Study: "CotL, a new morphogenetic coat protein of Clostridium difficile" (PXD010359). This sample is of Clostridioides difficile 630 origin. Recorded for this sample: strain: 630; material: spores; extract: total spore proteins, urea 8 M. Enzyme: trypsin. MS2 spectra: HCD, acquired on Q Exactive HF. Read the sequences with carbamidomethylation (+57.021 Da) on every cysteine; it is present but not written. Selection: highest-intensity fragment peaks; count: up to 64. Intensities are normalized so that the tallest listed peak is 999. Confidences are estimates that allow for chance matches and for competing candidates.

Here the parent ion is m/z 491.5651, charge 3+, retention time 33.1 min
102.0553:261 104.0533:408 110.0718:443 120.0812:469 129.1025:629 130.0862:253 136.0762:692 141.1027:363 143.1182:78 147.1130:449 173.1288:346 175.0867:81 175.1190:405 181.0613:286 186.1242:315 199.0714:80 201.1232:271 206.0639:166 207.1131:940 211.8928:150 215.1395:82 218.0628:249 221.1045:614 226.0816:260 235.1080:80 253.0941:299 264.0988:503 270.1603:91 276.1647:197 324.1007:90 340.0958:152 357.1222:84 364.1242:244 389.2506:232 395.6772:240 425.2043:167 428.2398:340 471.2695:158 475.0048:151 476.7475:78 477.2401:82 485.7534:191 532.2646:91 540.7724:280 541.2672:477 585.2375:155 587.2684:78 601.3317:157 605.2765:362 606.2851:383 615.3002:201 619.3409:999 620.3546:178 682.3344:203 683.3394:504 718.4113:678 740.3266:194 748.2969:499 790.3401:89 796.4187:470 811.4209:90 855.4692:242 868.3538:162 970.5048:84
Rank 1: ENMQN[Deamidated]HVETLTR
Estimated probability: 0.98
Modifications: deamidation on N5
Calculated monoisotopic mass: 1471.6725 Da
Intensity explained: 35%
Bond coverage: 8 of 11
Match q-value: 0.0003
Taxon: Clostridioides difficile
Peak identities: a1 (102.0553), Imm-M (104.0533), Imm-H (110.0718), y1 (175.1190), y3-18^2 (186.1242), b2-18 (226.0816), y2 (276.1647), b3-18 (357.1222), y3 (389.2506), y7^2 (428.2398), y8-18^2 (476.7475), y8-17^2 (477.2401), y8^2 (485.7534), y9-18^2 (540.7724), y9-17^2 (541.2672), y5-18 (601.3317), y10^2 (615.3002), y5 (619.3409), y6 (718.4113), y7 (855.4692), y8 (970.5048)